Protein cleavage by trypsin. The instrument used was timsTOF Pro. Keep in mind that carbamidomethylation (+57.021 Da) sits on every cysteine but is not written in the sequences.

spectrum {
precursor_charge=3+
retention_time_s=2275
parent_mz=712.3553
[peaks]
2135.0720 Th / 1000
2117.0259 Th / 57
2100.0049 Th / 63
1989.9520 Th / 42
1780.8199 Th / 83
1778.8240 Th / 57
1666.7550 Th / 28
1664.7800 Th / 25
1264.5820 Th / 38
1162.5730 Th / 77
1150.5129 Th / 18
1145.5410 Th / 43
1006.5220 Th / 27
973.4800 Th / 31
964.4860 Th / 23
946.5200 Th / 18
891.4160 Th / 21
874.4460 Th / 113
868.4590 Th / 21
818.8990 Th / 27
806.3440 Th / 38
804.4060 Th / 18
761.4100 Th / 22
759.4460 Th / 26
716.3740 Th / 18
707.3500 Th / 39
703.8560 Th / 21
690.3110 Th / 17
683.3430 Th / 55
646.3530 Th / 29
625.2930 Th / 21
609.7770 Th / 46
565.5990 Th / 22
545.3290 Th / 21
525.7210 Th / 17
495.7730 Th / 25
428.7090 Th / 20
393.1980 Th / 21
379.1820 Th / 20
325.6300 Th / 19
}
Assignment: ARSSQVSSAVGDYARENPLK
Probability correct: 90%
Modifications: none
Molecular formula: C89H147N29O32
Calculated mass: 2134.0767 Da
Intensity explained: 54%
Measured neutral mass: 2134.044 Da
Peaks accounted for:
b8-18(2+) 393.1980
b9-18(2+) 428.7090
y8(2+) 495.7730
b12 1145.5410
y10 1162.5730
b16 1664.7800
b17 1778.8240
precursor 2135.0720